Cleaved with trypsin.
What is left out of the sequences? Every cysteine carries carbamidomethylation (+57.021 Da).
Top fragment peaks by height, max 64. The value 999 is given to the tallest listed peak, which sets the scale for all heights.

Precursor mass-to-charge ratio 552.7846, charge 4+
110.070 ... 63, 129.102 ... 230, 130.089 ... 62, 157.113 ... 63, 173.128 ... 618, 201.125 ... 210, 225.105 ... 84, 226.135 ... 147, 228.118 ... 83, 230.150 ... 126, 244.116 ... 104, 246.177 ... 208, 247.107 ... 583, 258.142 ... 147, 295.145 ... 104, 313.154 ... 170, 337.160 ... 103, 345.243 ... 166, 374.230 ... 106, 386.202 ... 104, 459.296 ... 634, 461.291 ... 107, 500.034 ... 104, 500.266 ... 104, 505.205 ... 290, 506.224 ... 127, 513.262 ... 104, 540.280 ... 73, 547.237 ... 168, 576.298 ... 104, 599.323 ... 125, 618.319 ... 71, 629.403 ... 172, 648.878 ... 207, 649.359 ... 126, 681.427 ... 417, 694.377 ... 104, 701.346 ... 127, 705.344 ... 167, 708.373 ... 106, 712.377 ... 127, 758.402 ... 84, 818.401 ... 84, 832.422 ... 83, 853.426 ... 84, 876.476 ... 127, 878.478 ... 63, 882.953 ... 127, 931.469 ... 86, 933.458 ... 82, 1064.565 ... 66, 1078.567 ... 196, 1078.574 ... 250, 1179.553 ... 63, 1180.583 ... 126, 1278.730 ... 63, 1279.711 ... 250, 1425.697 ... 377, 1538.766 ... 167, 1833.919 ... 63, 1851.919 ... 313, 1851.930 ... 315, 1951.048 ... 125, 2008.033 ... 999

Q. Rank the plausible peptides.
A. SLGVSTTFHSLPNLNHELNK
Certainty: 90%

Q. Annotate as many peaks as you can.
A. 2008.033: y(18), 173.128: a(2), 1851.930: y(16), 129.102: y(1)-H2O, 201.125: b(2), 1078.567: y(9), 258.142: b(3), 882.953: y(15) 2+, 230.150: a(3), 1951.048: y(17), 374.230: y(3), 708.373: y(12) 2+, 500.266: b(10)-H2O 2+, 853.426: b(16) 2+, 832.422: y(14) 2+, 110.070: imm. H, 1278.730: y(11), 1833.919: y(16)-H2O, 130.089: y(1)-NH3

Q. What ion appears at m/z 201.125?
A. The ion b(2) gives the peak at m/z 201.125; it corresponds to the first 2 residues (SL), charge 1+.

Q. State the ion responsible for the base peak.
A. The peak at m/z 2008.033 is y(18): the last 18 residues (GVSTTFHSLPNLNHELNK), charge 1+.

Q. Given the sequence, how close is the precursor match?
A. Computed m/z 552.7906, giving -10.9 ppm error.

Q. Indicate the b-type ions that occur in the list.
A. b2, b3 and b16.